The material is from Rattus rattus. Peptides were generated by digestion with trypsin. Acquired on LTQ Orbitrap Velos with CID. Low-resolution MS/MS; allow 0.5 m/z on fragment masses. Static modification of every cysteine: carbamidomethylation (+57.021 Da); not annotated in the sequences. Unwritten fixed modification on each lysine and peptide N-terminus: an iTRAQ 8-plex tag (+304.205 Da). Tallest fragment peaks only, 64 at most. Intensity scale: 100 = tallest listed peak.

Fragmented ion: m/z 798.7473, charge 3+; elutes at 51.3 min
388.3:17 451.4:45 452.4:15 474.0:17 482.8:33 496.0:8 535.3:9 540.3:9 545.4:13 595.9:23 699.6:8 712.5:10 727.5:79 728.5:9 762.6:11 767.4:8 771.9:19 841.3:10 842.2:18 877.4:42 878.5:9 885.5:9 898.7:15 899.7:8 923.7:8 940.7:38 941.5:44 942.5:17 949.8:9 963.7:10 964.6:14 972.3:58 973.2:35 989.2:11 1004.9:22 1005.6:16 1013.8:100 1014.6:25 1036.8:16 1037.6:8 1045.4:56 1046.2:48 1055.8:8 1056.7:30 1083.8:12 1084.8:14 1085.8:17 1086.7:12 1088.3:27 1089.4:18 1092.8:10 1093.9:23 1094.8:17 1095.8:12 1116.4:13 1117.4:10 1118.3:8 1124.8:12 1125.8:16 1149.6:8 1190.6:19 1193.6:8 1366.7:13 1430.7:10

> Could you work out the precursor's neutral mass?
2393.220 Da; that is (m/z − 1.00728) times 3.

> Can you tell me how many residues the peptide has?
A total of 14 residues.

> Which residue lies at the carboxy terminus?
Lysine [K].

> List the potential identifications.
M(ox)FLNDFLNDQNRDK 0.99

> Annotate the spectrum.
451.4 → y1
964.6 → y5
482.8 → y5++
540.3 → y6++
1193.6 → y7
727.5 → y9++
842.2 → y11++
898.7 → y12++
712.5 → b3
941.5 → b5
1430.7 → b9
923.7 → b5-H2O
972.3 → y13++ or b13++
942.5 → b5 isotope

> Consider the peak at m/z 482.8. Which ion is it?
Ion y5++ is the peak at m/z 482.8: the last 5 residues (QNRDK), charge 2+.

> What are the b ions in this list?
b3, b5 and b9.